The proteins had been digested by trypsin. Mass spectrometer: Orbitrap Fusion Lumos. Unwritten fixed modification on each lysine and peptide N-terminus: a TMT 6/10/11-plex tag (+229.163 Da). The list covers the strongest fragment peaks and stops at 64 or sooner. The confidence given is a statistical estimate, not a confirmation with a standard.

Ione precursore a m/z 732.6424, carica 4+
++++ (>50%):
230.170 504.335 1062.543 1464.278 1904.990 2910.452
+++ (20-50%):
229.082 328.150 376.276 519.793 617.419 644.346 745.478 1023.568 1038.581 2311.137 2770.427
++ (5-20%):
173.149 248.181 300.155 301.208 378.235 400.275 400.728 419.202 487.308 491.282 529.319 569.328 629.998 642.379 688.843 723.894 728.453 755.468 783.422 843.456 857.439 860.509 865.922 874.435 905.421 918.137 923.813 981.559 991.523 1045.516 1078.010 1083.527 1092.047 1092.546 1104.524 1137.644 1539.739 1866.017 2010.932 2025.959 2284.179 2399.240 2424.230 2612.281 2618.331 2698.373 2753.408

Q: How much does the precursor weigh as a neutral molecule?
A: Subtract 1.00728 from the m/z and multiply the result by 4: 2926.540 Da.

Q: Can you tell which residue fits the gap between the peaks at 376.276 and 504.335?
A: gap=128.059; residue=glutamine (Q); residue mass=128.059

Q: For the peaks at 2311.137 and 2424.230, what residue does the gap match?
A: Gap: 113.093 | Match: leucine or isoleucine (L/I) | Residue mass: 113.084

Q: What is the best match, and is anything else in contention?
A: AVEDRFDQQKNDYDQLQK (prob. 99%)

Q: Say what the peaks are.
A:
  1464.278 parent^2
  1904.990 b12
  1062.543 b7
  230.170 intact tag
  504.335 y2
  376.276 y1
  745.478 y4
  1023.568 y6
  617.419 y3
  2311.137 b15
  644.346 b4
  1866.017 y11
  529.319 b3
  1092.546 b14^2 iso1
  728.453 y4-NH3
  783.422 b5-NH3
  487.308 y2-NH3
  400.275 b2
  2399.240 y15
  860.509 y5
  1045.516 b7-NH3
  301.208 b1
  1083.527 b14-NH3^2
  419.202 internal DRF
  1092.047 b14^2
  2424.230 b16
  400.728 b5^2

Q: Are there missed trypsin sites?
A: 2 (after R5 and K10).

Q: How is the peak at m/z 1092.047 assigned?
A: m/z 1092.047 is identified as b14^2, representing the first 14 residues (AVEDRFDQQKNDYD), charge 2+.

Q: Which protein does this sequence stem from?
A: Desmoplakin (DSP, A0A8I3P212), residues 1130 to 1147.

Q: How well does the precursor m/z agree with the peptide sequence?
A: Since the calculated m/z is 732.6421, the error works out to +0.4 ppm.